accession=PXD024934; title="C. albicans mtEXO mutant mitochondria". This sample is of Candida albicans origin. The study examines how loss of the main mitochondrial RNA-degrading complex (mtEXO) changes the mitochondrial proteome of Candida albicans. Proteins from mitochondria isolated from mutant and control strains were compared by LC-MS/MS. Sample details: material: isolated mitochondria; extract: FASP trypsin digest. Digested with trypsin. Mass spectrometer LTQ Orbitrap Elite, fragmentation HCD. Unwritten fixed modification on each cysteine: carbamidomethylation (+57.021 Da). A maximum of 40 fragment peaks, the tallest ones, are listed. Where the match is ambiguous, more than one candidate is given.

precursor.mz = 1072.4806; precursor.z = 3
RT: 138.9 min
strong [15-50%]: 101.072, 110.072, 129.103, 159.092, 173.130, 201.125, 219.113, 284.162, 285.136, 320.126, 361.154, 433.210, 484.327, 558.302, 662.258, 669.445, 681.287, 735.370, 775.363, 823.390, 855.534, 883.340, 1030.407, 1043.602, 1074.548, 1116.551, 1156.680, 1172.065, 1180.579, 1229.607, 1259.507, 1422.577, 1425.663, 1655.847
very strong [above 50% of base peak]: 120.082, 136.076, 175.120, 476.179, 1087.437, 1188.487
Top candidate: YSSIVTGDPSQGASQAMLYATGFSDEDFDR (90%)
Modifications: none
Formula: C138H203N35O52S
Theoretical neutral mass: 3214.4037 Da
Mass error: +5.1 ppm
Backbone bonds with an ion: 10 of 29
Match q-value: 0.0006
From protein: dihydroxy-acid dehydratase (ILV3, Q5AJY2)
Position in protein: 28-57
Precursor neutral mass: 3214.420 Da
Ion assignments:
175.120,y1
219.113,y3++
681.287,y5
883.340,y7
1030.407,y8
1087.437,y9
1188.487,y10
1259.507,y11
1422.577,y12
823.390,b8
320.126,b3-H2O
433.210,b4-H2O
173.130,internal-SI-CO
201.125,internal-SI
101.072,immonium Q
120.082,immonium F
136.076,immonium Y